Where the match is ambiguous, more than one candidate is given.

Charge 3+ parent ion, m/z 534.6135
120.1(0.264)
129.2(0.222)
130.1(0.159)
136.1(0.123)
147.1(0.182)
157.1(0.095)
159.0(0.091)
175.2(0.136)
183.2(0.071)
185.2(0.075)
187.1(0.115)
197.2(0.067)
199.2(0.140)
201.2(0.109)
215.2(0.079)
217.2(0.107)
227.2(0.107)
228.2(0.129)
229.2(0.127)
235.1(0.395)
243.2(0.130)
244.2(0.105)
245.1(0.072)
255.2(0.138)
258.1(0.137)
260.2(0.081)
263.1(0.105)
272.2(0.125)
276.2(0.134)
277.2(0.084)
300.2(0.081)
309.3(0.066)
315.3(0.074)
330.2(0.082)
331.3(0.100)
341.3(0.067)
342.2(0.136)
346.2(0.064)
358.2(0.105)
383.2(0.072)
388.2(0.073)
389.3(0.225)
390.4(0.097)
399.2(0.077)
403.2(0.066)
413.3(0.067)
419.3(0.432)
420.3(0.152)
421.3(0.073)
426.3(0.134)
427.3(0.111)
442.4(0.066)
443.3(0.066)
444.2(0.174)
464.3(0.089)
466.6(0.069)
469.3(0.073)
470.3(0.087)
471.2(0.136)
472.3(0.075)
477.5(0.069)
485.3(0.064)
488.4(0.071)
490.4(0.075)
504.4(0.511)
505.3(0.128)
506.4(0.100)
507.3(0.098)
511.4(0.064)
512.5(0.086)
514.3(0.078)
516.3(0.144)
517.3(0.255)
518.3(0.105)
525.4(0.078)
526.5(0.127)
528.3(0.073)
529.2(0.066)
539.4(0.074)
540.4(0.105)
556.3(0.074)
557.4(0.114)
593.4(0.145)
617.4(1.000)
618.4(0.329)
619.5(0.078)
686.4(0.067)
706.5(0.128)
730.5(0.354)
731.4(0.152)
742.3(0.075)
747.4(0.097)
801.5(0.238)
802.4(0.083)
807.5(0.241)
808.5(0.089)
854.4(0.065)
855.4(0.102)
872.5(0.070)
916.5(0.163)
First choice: LNSELEDAIIDLEK - confident
Chemical formula: C69H116N16O27 | Calculated monoisotopic mass: 1600.8196 Da | Mass error: -0.6 ppm | Explained intensity: 35% | Cleavages seen: 11 of 13 | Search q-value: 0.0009
Matched peaks:
129.2: y1-H2O
147.1: y1
228.2: b2
276.2: y2
309.3: y5++
315.3: b3
389.3: y3
426.3: b4-H2O
444.2: b4
504.4: y4
505.3: y4 M+1
539.4: b5-H2O
557.4: b5
617.4: y5
618.4: y5 M+1
686.4: b6
730.5: y6
731.4: y6 M+1
801.5: y7 or b7
854.4: b8-H2O
872.5: b8
916.5: y8

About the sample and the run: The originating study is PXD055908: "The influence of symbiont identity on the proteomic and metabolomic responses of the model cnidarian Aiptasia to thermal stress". Sample: Exaiptasia diaphana. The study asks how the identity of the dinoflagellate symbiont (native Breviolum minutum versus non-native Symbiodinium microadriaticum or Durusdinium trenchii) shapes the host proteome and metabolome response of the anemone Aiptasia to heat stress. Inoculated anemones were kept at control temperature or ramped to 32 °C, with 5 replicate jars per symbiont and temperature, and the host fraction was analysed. Experimental condition: material: host tissue fraction (symbionts removed). Enzyme: trypsin. Spectra were acquired by HCD fragmentation; the instrument was Orbitrap Fusion Lumos. Fragment m/z values are accurate only to about 0.5.